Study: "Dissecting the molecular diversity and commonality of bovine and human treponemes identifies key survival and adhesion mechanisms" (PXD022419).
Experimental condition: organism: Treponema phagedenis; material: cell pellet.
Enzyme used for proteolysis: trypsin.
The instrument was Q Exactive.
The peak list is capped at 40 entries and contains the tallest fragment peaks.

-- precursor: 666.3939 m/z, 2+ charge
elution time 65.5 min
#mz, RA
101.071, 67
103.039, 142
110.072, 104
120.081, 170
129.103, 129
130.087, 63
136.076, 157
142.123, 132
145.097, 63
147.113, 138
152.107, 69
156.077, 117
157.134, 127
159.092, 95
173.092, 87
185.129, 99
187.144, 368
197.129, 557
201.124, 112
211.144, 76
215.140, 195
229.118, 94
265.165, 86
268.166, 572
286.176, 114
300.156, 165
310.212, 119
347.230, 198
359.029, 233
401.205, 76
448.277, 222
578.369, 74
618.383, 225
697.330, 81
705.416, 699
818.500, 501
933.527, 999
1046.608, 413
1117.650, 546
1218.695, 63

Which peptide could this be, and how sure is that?
LTALDISGLTSLK
Match confidence: confident
Other possibilities: none in contention

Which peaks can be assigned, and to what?
* 147.113 = y1
* 347.230 = y3
* 448.277 = y4
* 618.383 = y6
* 705.416 = y7
* 818.500 = y8
* 933.527 = y9
* 1046.608 = y10
* 1117.650 = y11
* 1218.695 = y12
* 215.140 = b2
* 286.176 = b3
* 129.103 = y1-H2O
* 130.087 = y1-NH3
* 197.129 = b2-H2O
* 268.166 = b3-H2O
* 187.144 = a2
* 145.097 = int TA-CO
* 157.134 = int AL-CO
* 173.092 = int TA
* 185.129 = int AL
* 201.124 = int IS
* 229.118 = int LD
* 300.156 = int ALD
* 401.205 = int TALD

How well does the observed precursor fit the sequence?
+1.8 ppm, based on a calculated m/z of 666.3927.

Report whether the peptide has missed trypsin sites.
None present.

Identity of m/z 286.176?
m/z: 286.176 | Ion: b3 | Description: the first 3 residues (LTA), charge 1+